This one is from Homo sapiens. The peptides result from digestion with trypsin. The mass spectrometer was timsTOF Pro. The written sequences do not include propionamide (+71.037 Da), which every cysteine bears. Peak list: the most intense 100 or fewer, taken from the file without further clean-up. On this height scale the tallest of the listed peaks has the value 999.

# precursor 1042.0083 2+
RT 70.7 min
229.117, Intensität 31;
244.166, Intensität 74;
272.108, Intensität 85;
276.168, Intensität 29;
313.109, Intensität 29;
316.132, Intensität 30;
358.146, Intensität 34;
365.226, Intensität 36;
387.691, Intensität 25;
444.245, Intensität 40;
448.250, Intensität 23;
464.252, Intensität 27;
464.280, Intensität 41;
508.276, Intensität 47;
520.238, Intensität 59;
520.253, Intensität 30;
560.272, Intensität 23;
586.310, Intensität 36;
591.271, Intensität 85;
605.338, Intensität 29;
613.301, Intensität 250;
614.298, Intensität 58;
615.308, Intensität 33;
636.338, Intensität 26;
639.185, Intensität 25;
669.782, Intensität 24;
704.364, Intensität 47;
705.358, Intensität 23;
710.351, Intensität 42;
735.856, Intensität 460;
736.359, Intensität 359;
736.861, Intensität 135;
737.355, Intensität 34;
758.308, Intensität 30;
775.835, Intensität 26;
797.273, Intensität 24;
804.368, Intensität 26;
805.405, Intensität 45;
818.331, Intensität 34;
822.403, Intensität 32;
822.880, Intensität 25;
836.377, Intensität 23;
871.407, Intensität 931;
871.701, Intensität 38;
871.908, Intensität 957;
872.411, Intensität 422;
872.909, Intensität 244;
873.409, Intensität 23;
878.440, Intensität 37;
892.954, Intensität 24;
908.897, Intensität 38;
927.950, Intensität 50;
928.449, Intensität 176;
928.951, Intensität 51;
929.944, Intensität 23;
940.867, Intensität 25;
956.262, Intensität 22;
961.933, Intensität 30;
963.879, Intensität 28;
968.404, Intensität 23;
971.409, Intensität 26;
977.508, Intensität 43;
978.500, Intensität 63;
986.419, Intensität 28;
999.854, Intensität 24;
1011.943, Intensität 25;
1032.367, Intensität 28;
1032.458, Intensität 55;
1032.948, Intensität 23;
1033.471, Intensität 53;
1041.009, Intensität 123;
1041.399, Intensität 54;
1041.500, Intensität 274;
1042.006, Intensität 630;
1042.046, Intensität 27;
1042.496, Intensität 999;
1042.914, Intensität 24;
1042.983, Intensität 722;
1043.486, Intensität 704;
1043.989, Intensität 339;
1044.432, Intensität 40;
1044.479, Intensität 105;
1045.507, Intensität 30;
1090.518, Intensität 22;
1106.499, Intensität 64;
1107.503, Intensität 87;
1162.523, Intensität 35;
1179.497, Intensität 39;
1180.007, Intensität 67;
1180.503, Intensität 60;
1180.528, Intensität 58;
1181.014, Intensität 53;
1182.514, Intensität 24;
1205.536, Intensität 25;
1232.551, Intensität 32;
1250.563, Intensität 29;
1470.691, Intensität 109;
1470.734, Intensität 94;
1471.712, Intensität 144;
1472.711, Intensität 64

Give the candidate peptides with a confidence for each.
1. VEIPCPPAVSEADLATDER, probability 99%

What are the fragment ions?
y4: 520.24
y5: 591.27
y6: 704.36
y10: 1106.50
y14: 1470.69
y14 2+: 735.86
y15 2+: 822.88
y16 2+: 871.41
y17 2+: 927.95
b2: 229.12
b5: 613.30
b6: 710.35
b8: 878.44
b9: 977.51
precursor 2+: 1042.01
int PC: 272.11
y14 2+ 13C: 736.36
y14 2+ 13C2: 736.86
y16 2+ 13C: 871.91
y16 2+ 13C2: 872.41
y16 2+ 13C3: 872.91
y10 13C: 1107.50

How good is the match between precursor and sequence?
The calculated m/z equals 1042.0042; accordingly, the error equals +3.9 ppm.